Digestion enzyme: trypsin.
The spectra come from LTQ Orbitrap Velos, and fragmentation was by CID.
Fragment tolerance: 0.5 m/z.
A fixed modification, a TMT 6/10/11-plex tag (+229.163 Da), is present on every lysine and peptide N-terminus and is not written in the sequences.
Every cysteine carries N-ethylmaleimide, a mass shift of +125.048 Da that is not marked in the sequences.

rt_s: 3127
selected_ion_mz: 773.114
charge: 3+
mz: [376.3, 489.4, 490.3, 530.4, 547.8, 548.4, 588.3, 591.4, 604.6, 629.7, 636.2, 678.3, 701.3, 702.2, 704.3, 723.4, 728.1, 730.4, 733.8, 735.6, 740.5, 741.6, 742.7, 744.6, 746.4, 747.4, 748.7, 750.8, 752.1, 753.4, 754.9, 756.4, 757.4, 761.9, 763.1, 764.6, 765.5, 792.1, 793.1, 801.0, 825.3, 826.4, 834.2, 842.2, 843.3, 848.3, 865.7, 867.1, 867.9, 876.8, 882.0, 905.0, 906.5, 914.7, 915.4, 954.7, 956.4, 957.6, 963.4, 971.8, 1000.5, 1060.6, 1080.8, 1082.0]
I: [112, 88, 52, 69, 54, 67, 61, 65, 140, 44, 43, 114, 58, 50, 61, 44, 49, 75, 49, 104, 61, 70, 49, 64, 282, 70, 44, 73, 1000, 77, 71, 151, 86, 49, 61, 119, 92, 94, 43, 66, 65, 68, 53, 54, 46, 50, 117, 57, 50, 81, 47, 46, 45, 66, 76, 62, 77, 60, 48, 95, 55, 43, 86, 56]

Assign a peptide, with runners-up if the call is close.
DKTQYIFNNM(+15.99)VLK
Posterior probability: 98%

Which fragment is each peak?
y1+: 376.3
y2+: 489.4
y3+: 588.3
y4+: 735.6
b6++: 604.6
b7++: 678.3
b9++: 792.1
b10++: 865.7
b12++: 971.8

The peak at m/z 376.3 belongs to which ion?
The ion y1+ accounts for m/z 376.3: the last residue (K), charge 1+.

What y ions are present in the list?
y1, y2, y3 and y4.